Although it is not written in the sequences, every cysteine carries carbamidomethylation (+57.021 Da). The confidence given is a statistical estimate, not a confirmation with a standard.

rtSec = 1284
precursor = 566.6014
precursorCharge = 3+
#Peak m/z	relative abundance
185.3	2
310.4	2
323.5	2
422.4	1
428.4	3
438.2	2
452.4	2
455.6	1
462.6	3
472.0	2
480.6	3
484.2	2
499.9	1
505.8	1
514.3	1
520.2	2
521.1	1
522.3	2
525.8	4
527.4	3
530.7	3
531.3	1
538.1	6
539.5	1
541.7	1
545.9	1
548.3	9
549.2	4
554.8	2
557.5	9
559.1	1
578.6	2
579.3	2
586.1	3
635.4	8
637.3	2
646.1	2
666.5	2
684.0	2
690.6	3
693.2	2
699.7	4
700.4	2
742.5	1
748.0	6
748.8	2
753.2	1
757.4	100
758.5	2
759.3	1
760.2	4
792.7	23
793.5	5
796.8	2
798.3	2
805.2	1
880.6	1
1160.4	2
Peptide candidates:
- IADEINNMAAQAHDGK [confident, 99%]
Elemental formula: C69H112N22O26S
Precursor mass error: -0.9 ppm
Explained intensity: 57%
Bonds covered: 7 of 15
Protein match: Dihydrolipoamide acetyltransferase component of pyruvate dehydrogenase complex (C8U37_101219, A0A2T5IRD0)
Protein positions: 436-451
Order not shown by the fragments: I5-Q11, A12-H13, G15-K16
What each peak is:
y(5) 527.4
y(12)^2 635.4
y(6)-H2O 637.3
b(13)^2 690.6
y(13)^2 699.7
b(14)^2 748.0
y(14)^2 757.4
y(15)^2 792.7

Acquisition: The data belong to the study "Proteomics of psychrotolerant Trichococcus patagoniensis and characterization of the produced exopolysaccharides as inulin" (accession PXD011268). The sample was taken from Trichococcus patagoniensis. The study examines cold adaptation in the psychrotolerant bacterium Trichococcus patagoniensis, which grows best at 30 °C but can grow below 0 °C and produces exopolysaccharide in the cold. Proteomes of cells grown at 0 °C and 30 °C were compared in quadruplicate cultures. Each sample was split into 4 gel slices, and the exopolysaccharide was characterised. Experimental condition: strain: DSM 18806T; material: cells; treatment: growth at 30 °C; extract: French press lysate, in-gel tryptic digest; fraction: gel slice a. Cleavage enzyme: trypsin. Peptides were fragmented with CID and the spectra were recorded on LTQ Orbitrap. MS2 resolution: low (0.5 m/z tolerance).